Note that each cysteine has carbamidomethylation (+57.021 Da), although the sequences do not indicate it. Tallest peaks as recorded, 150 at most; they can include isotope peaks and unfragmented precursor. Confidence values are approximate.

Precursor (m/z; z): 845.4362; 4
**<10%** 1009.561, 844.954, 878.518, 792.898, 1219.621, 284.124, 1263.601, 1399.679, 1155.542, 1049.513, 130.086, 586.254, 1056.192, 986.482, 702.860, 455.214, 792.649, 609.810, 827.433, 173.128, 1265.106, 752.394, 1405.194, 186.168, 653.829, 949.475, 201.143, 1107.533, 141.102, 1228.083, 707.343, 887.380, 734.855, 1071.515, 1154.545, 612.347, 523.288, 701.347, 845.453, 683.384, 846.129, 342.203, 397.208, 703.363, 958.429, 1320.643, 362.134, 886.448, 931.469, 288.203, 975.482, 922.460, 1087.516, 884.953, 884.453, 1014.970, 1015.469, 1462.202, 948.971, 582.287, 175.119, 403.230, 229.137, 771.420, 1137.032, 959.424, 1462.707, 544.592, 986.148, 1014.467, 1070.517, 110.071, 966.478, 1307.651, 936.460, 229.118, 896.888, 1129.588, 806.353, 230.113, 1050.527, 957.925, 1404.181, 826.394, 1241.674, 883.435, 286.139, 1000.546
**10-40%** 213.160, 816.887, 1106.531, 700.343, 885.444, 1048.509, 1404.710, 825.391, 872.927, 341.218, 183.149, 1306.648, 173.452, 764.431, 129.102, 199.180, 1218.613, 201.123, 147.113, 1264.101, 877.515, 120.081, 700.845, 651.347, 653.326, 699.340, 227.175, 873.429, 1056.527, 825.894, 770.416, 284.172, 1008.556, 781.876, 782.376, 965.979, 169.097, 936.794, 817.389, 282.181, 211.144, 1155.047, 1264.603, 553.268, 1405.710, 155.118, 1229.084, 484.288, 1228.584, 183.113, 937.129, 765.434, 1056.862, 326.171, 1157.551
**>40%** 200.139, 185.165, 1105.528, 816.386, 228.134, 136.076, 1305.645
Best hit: VIPIDEMLKGDASIEYSIVSIGYDSAQSIHK, 99%
Precursor error: +2.7 ppm
Bonds covered: 17 of 30
Protein: Lipooligosaccharide nodulation factor exporter, NolG-like (SMUL_1712, A0AA86ANR0)
Location: 564-594
Taxon: Sulfurospirillum multivorans
Residues the ladder does not order: V1-I2, P3-I4, D5-I14, Y16-S17, S28-I29
Peak identities: y1 (147.113) | y2 (284.172) | y4 (484.288) | y5 (612.347) | y6 (683.384) | y7 (770.416) | y8 (885.444) | y9 (1048.509) | y10 (1105.528) | y10 2+ (553.268) | y11 (1218.613) | y11 2+ (609.810) | y12 (1305.645) | y12 2+ (653.326) | y13 (1404.710) | y13 2+ (702.860) | y16 2+ (884.453) | y17 2+ (948.971) | y27 3+ (986.148) | y29 3+ (1056.192) | b2 (213.160) | b17 2+ (931.469) | y1-H2O (129.102) | y1-NH3 (130.086) | y10-H2O (1087.516) | b17-H2O 2+ (922.460) | a2 (185.165) | PID internal (326.171) | PIDE internal (455.214) | PIDEM internal (586.254) | PIDEML internal (699.340) | immonium H (110.071) | immonium Y (136.076) | a2 isotope (186.168) | y12 2+ isotope (653.829) | y13 2+ isotope (703.363) | y7 isotope (771.420) | y16 2+ isotope (884.953) | y8 isotope (886.448) | y17 2+ isotope (949.475) | y27 3+ isotope (986.482) | y9 isotope (1049.513) | y29 3+ isotope (1056.527) | y29 3+ 2nd isotope (1056.862) | y10 isotope (1106.531) | y10 2nd isotope (1107.533) | y11 isotope (1219.621) | y12 isotope (1306.648) | y12 2nd isotope (1307.651) | y13 isotope (1405.710)

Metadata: Species listed for the study: Sulfurospirillum multivorans and Sulfurospirillum cavolei NBRC 109482. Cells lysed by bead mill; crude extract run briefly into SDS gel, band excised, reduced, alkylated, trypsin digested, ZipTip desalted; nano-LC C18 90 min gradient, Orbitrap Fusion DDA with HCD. Sample conditions: material: cells; extract: crude extract, short SDS gel cleanup. Digestion protease: trypsin. Measured on Orbitrap Fusion (HCD).